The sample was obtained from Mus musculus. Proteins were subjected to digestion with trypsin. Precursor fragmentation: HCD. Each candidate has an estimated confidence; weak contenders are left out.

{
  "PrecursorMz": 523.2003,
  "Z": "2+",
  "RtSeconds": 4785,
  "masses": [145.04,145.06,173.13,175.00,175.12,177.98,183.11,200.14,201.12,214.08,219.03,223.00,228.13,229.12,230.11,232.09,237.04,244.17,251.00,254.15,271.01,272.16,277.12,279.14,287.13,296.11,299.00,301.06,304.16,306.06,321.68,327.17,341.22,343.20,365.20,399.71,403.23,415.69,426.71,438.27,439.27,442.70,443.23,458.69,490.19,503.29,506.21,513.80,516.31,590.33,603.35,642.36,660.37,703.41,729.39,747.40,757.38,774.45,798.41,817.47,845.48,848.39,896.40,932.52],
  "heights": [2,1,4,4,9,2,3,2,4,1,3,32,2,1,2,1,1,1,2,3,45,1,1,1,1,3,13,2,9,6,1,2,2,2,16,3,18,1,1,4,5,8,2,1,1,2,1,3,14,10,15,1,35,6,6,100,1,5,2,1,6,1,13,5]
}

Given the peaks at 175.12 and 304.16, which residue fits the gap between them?
gap=129.04; residue=glutamate (E); residue mass=129.04

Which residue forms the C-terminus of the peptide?
R = arginine.

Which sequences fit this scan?
1. C(mmts)C(mmts)SGSLVER 0.99

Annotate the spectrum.
145.06,internal-SG
173.13,internal-SL-CO
175.12,y1
183.11,internal-SL-H2O
201.12,internal-SL
214.08,internal-SGS-H2O
219.03,internal-C(mmts)S-H2O
229.12,internal-VE
232.09,internal-SGS
237.04,internal-C(mmts)S
271.01,a2
287.13,y2-NH3
299.00,b2
304.16,y2
321.68,y6-H2O++
365.20,y7-H2O++
403.23,y3
516.31,y4
603.35,y5
642.36,y6-H2O
660.37,y6
729.39,y7-H2O
747.40,y7
896.40,y8

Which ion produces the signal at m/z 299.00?
m/z 299.00 = b2; the first 2 residues (CC), charge 1+.

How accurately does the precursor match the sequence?
The calculated m/z comes out at 523.2003, for an error of 0.0 ppm.

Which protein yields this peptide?
Albumin (Alb, P07724), residues 500 to 508.